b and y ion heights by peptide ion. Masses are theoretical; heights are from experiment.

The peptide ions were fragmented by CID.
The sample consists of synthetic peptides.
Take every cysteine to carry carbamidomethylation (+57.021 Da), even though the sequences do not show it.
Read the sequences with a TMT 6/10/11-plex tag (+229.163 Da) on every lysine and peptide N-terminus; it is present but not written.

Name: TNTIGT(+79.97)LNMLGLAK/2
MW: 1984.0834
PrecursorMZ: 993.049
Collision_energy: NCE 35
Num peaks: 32
331.218 6 b1+
376.276 33 y1+
445.261 7 b2+
447.313 12 y2+
488.297 4 y7++
544.839 4 y8++
546.308 16 b3+
560.397 5 y3+
617.418 20 y4+
659.393 18 b4+
663.856 3 y10++
716.414 15 b5+
720.398 5 y11++
730.502 13 y5+
770.922 4 y12++
827.944 8 y13++
861.543 24 y6+
897.428 26 b6+
975.586 100 y7+
1010.512 2 b7+
1088.670 66 y8+
1124.555 9 b8+
1255.595 7 b9+
1269.684 14 y9+
1326.705 5 y10+
1368.680 19 b10+
1425.701 6 b11+
1439.789 4 y11+
1538.785 6 b12+
1540.837 2 y12+
1609.822 8 b13+
1654.880 7 y13+

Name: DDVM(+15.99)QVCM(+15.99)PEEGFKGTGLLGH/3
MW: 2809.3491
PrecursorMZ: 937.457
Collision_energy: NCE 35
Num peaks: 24
345.197 10 b1+
460.224 30 b2+
496.288 10 y5+
559.292 20 b3+
608.356 30 y10++
654.357 30 y7+
672.877 10 y11++
706.328 10 b4+
785.925 60 y13++
834.386 50 b5+
859.443 40 y14++
1011.615 10 y8+
1079.007 30 b14++
1093.486 20 b7+
1126.539 20 y18++
1158.683 20 y9+
1186.552 10 b17++
1215.705 20 y10+
1233.587 10 y20++
1240.521 30 b8+
1243.094 40 b18++
1299.636 60 b19++
1328.147 100 b20++
1570.843 20 y13+

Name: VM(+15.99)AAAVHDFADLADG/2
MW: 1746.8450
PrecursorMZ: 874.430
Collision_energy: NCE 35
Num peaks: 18
463.260 3 b7++
520.773 14 b8++
594.308 9 b9++
618.348 2 b4+
629.826 10 b10++
687.340 100 b11++
689.385 7 b5+
708.320 1 y7+
743.882 49 b12++
779.400 27 b13++
788.454 16 b6+
836.914 52 b14++
925.513 6 b7+
960.406 5 y9+
1040.540 6 b8+
1059.474 1 y10+
1187.608 2 b9+
1258.645 1 b10+

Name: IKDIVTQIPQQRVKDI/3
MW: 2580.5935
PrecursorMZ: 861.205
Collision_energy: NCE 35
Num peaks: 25
408.273 27 b3++
514.349 23 b5++
564.873 9 b6++
604.387 5 y3+
606.867 23 y8++
628.903 55 b7++
663.409 9 y9++
685.445 18 b8++
700.512 9 b2+
703.455 9 y4+
727.438 5 y10++
777.962 5 y11++
798.000 9 b10++
815.539 50 b3+
827.496 9 y12++
884.038 50 y13++
928.623 9 b4+
940.080 9 b12++
941.552 5 y14++
1027.692 9 b5+
1120.181 14 y15++
1212.726 100 y8+
1256.798 14 b7+
1325.810 5 y9+
1369.882 14 b8+

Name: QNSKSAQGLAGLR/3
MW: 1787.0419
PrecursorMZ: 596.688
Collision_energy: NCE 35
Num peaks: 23
175.119 5 y1+
345.224 2 y3+
358.229 9 b1+
416.262 7 y4+
458.784 18 b4++
472.272 7 b2+
502.300 7 b5++
529.346 5 y5+
537.819 20 b6++
559.304 5 b3+
586.367 18 y6+
601.848 11 b7++
615.380 9 y10++
630.359 43 b8++
658.896 11 y11++
686.901 50 b9++
714.426 11 y7+
715.917 50 y12++
722.420 48 b10++
750.930 100 b11++
785.463 11 y8+
807.472 39 b12++
872.495 14 y9+

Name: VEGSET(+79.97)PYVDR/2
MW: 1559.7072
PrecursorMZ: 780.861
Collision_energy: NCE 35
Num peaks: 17
290.146 3 y2+
329.239 3 b1+
389.214 3 y3+
458.281 10 b2+
480.197 3 y7++
515.303 3 b3+
523.713 1 y8++
552.278 4 y4+
602.335 5 b4+
649.330 100 y5+
830.344 2 y6+
912.391 4 b6+
1009.444 1 b7+
1103.441 5 y9+
1172.507 3 b8+
1271.576 3 b9+
1386.603 7 b10+